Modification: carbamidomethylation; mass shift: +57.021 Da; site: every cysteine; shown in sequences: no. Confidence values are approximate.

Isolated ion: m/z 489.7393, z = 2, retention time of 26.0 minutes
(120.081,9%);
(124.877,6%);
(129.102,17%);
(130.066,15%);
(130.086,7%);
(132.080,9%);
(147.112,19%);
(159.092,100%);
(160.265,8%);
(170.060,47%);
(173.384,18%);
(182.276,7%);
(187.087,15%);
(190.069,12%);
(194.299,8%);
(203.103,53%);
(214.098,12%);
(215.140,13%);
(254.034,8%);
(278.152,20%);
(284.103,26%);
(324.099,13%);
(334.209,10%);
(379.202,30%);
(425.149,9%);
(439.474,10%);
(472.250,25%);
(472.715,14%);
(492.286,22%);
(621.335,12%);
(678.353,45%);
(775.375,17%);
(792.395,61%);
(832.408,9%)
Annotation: 129.102 [y1-H2O]; 130.086 [y1-NH3]; 147.112 [y1]; 159.092 [imm. W]; 215.140 [internal LT]; 278.152 [y2]; 284.103 [b2-NH3]; 379.202 [y3]; 492.286 [y4]; 621.335 [y5]; 678.353 [y6]; 775.375 [y7-NH3]; 792.395 [y7]
Suggested sequence: WNGELTMK
Conf.: near certain
Formula: C43H67N11O13S | Theoretical neutral mass: 977.4641 Da | Explained intensity: 55% | Bonds covered: 7 of 7 | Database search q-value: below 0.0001 | From protein: T4-like virus tail tube protein gp19 (FEAC_09130, A0A0D8FVS7) | Position in protein: 64-71 | Measured neutral mass: 977.464 Da

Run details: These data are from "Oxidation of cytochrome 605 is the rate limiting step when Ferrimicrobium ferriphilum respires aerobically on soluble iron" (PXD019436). The sample was taken from Ferrimicrobium acidiphilum DSM 19497. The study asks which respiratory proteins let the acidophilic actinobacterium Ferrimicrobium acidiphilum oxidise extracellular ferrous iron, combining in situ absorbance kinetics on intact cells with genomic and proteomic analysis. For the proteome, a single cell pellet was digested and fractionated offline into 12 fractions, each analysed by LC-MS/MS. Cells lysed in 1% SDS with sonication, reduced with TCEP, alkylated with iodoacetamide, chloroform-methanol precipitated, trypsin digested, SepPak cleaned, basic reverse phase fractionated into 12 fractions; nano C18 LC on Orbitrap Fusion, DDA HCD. Proteins were subjected to digestion with trypsin. Acquisition details: instrument Orbitrap Fusion, fragmentation HCD.